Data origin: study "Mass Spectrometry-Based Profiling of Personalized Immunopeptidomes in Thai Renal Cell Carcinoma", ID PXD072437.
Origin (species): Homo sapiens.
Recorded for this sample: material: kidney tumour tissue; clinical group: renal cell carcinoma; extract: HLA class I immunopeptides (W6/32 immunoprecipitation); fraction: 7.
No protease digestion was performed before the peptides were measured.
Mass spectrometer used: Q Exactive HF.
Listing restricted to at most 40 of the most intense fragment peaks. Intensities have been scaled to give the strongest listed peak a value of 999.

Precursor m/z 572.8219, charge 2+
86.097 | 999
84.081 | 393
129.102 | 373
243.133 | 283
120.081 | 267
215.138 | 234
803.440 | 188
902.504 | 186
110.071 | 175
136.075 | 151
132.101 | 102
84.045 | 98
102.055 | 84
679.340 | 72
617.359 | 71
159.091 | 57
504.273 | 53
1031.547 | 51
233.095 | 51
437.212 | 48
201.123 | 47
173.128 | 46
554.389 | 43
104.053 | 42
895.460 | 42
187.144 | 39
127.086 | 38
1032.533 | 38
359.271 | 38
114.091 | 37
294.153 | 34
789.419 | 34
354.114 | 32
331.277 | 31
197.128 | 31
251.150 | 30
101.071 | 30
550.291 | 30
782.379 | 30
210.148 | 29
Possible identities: {"IEVWLRTDL": "confident"}
Mods: none
Theoretical neutral mass: 1143.6288 Da
Error: +0.4 ppm
From protein: TOM1-like protein 2 (TOM1L2, Q6ZVM7)
What each peak is: 84.045 is immonium E-18, 86.097 is immonium L/I, 102.055 is immonium E, 114.091 is y1-18, 132.101 is y1, 159.091 is immonium W, 215.138 is a2, 243.133 is b2, 504.273 is y4, 617.359 is y5, 803.440 is y6, 902.504 is y7, 1031.547 is y8